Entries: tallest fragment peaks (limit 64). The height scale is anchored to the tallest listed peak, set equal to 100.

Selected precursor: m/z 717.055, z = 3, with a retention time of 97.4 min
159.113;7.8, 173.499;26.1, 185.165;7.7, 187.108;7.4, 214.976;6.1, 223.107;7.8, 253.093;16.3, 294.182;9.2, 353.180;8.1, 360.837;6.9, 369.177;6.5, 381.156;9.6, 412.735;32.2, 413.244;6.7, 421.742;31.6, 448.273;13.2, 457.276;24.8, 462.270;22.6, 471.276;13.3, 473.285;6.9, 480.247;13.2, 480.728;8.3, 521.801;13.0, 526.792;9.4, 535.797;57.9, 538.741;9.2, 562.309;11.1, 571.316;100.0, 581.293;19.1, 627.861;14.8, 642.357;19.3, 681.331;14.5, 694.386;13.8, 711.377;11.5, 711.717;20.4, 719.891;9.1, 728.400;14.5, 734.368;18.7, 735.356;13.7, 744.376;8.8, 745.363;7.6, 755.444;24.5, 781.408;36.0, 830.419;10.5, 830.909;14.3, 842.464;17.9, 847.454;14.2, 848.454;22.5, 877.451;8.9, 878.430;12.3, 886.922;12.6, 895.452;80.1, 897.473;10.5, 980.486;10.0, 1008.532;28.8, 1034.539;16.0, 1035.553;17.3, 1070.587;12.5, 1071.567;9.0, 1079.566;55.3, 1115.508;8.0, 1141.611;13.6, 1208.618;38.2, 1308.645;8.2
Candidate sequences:
1. RAVEK(+58.01)LSVEALNSLTGEFK (75%)
Measured neutral mass: 2148.143 Da
Labelled peaks:
159.113  internal SV-CO
187.108  internal SV
294.182  y2
412.735  b7-H2O(2+)
421.742  b7(2+)
462.270  b8-H2O(2+)
471.276  b8(2+)
480.247  y4
526.792  b9-H2O(2+)
535.797  b9(2+)
562.309  b10-H2O(2+)
571.316  b10(2+)
581.293  y5
627.861  b11(2+)
642.357  b5
694.386  y6
711.377  prec-NH3(3+)
711.717  prec-NH3(3+) isotope
719.891  b13-NH3(2+)
728.400  b13(2+)
755.444  b6
781.408  y7
842.464  b7
847.454  y15(2+)
877.451  y8-H2O
878.430  y8-NH3
895.452  y8
1008.532  y9
1070.587  b9
1079.566  y10
1141.611  b10
1208.618  y11

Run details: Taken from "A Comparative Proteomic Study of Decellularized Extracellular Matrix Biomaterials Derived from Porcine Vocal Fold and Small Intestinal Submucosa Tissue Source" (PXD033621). The sample was obtained from Sus scrofa. Conditions of this sample: material: vocal fold; treatment: decellularized. Enzyme: trypsin. Spectra from Orbitrap Fusion.